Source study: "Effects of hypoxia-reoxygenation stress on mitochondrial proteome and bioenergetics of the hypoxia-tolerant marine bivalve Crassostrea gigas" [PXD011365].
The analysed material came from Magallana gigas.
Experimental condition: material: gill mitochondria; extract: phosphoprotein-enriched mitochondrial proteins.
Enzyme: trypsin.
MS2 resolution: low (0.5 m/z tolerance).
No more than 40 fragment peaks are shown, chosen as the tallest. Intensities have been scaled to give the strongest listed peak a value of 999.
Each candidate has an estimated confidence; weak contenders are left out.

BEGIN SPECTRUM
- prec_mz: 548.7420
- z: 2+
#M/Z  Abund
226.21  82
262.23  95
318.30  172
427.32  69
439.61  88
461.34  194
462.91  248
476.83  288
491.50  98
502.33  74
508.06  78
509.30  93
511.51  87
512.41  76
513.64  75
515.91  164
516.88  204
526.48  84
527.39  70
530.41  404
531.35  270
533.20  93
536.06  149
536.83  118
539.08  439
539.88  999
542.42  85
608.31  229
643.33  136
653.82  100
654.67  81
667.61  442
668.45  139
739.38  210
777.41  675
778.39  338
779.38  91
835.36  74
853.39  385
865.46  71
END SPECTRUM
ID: GSVNMM(+15.99)AQDK, 0.95
Elemental formula: C42H73N13O17S2
Bonds covered: 6 of 9
Annotated peaks:
226.21	b3-H2O
262.23	y2
427.32	y7++
461.34	y4
476.83	y8++
539.88	parent-H2O++
608.31	y5
739.38	y6
853.39	y7